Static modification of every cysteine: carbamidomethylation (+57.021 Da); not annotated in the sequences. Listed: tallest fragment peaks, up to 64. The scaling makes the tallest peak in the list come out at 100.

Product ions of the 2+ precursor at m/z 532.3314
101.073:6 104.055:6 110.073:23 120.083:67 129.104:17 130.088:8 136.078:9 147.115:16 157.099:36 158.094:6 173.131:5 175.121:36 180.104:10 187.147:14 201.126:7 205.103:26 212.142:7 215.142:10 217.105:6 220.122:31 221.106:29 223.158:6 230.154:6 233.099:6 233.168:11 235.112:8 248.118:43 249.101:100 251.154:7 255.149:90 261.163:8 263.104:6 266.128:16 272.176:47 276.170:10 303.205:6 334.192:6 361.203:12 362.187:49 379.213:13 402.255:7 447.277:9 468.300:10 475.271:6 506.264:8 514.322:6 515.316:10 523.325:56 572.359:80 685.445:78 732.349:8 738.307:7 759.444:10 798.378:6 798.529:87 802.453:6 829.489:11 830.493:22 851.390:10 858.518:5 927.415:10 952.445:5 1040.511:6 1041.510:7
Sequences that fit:
1. QHLIGLNIR (0.99)
PTMs: none | Formula: C47H82N16O12 | Explained intensity: 50% | Bond coverage: 6 of 8 | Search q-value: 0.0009 | Protein: Glycine--tRNA ligase beta subunit (glyS, A0A7Z8G3R4) | Protein positions: 538-546 | Species: Carnobacterium divergens | Precursor neutral mass: 1062.648 Da | Residues whose order the peaks leave open: G5-L6, N7-I8
Annotation: a1 (101.073), imm. H (110.073), y1-NH3 (158.094), y1 (175.121), int(HL-CO) (223.158), b2-H2O (248.118), b2-NH3 (249.101), int(HL) (251.154), b2 (266.128), b3-H2O (361.203), b3-NH3 (362.187), b3 (379.213), y3 (402.255), y8++ (468.300), b4-NH3 (475.271), parent-H2O++ (523.325), y5 (572.359), y6 (685.445), y7 (798.529)

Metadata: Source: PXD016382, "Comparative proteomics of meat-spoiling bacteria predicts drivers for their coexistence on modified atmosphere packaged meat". Recorded for this sample: material: bacterial cells; medium: meat simulation medium; time: exponential growth phase. The enzyme used for digestion was trypsin. Instrument: Q Exactive HF-X (fragmentation by HCD).